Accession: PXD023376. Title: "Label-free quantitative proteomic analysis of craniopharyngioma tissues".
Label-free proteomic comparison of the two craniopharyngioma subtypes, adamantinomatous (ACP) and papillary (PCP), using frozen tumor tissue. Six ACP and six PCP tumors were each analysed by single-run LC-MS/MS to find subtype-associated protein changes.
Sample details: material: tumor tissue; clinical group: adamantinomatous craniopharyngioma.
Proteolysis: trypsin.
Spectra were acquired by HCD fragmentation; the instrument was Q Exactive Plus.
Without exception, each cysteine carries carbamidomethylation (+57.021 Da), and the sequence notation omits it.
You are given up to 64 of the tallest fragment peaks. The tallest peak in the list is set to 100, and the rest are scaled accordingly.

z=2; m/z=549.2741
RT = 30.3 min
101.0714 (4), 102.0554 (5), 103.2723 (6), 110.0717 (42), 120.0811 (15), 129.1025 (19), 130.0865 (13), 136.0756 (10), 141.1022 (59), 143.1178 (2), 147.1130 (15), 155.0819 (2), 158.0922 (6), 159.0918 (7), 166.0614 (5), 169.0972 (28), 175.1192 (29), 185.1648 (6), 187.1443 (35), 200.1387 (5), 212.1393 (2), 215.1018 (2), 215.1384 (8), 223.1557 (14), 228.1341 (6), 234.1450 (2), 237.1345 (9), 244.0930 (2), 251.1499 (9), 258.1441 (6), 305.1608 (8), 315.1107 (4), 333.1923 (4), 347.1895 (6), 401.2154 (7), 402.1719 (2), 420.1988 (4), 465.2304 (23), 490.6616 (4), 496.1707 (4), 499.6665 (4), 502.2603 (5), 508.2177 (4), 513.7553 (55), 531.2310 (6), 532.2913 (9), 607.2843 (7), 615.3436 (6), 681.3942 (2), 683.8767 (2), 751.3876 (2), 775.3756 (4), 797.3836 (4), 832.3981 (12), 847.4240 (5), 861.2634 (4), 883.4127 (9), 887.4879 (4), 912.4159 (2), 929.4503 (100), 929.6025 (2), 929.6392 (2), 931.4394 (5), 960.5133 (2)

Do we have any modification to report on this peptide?
No modification to report.

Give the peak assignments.
y1 +R at 175.1192, y3 +PE at 401.2154, y4 +T at 502.2603, y5 +L at 615.3436, y6 +C at 775.3756, y7 +G at 832.3981, y8 +P at 929.4503, y8²⁺ at 465.2304, y9²⁺ +P at 513.7553, b2 +AP at 169.0972, y1-NH3 at 158.0922, y8-NH3 at 912.4159, b4-H2O at 305.1608, a2 at 141.1022, internal-PG at 155.0819, internal-LT-CO at 187.1443, internal-LT at 215.1384, internal-PGC at 315.1107, imm. E at 102.0554

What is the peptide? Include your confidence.
APPGCLTPER, probability 0.99

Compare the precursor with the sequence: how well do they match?
Compared with the calculated m/z (549.2740), the error amounts to +0.1 ppm.

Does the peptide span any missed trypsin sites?
Zero.

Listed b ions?
b2.